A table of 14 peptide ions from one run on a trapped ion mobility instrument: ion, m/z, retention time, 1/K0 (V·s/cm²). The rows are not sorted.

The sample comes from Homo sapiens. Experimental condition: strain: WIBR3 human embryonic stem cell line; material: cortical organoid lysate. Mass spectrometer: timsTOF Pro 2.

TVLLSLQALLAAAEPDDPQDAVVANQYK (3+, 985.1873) RT 100.9 min; 1/K0 = 1.012
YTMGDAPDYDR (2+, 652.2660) RT 28.3 min; 1/K0 = 0.907
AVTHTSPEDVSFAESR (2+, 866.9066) RT 26.8 min; 1/K0 = 1.016
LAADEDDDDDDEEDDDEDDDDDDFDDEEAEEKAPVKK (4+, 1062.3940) RT 38.1 min; 1/K0 = 0.888
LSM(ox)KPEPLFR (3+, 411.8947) RT 26.5 min; 1/K0 = 0.756
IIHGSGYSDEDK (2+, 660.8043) RT 8.2 min; 1/K0 = 0.899
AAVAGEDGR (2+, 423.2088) RT 2.8 min; 1/K0 = 0.731
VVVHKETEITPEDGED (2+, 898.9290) RT 22.2 min; 1/K0 = 1.008
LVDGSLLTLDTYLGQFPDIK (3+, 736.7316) RT 97.1 min; 1/K0 = 0.904
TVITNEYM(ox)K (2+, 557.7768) RT 16.9 min; 1/K0 = 0.852
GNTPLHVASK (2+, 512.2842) RT 7.9 min; 1/K0 = 0.824
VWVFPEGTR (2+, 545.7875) RT 49.6 min; 1/K0 = 0.842
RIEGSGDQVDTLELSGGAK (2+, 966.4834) RT 34.5 min; 1/K0 = 1.070
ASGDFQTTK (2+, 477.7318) RT 6.0 min; 1/K0 = 0.781